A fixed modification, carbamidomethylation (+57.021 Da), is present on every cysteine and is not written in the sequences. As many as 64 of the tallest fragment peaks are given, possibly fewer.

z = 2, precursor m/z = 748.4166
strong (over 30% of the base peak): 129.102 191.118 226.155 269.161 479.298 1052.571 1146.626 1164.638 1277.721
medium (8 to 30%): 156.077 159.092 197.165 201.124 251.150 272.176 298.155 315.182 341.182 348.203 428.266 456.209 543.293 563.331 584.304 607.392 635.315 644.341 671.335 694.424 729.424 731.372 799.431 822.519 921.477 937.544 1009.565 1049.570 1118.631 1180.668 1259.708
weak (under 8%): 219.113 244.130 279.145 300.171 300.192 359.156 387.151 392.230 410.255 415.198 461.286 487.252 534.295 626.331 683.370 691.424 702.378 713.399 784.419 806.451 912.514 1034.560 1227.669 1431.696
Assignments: {"191.118": "a2", "219.113": "b2", "251.150": "y2-18", "269.161": "y2", "298.155": "b3-18", "341.182": "internal PKD", "348.203": "internal PIH", "359.156": "internal KDD", "456.209": "internal PKDD", "461.286": "y4-18", "479.298": "y4", "487.252": "internal KDDK", "584.304": "internal PKDDK", "607.392": "y5", "671.335": "internal PKDDKS", "694.424": "y6", "822.519": "y7", "937.544": "y8", "1034.560": "y9-18", "1052.571": "y9", "1180.668": "y10", "1227.669": "b11", "1259.708": "y11-18", "1277.721": "y11"}
Possible peptides:
1. AFPKDDKSKPIHL (0.99)
PTMs: none
Molecular formula: C69H110N18O19
Calculated mass: 1494.8195 Da
Error: -0.5 ppm
Backbone bonds with an ion: 9 of 12
Taxon: Caenorhabditis elegans
Precursor neutral mass: 1494.819 Da
Peptide ends: one end was not made by the enzyme
Order not shown by the fragments: A1-F2, P10-I11, H12-L13

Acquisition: Organism(s): Caenorhabditis elegans. Conditions of this sample: strain: syp-4::ha(ie29); gfp::cosa-1(meIs8); genotype: HA-tagged SYP-4, GFP-tagged COSA-1; material: meiotic nuclei from germline; time: young adult (48 hours after L1); medium: peptone-enriched nematode growth medium with E. coli OP50; treatment: bait: anti-HA antibody (SYP-4::HA); extract: anti-HA immunoprecipitation, in-gel digestion. Digestion protease: chymotrypsin.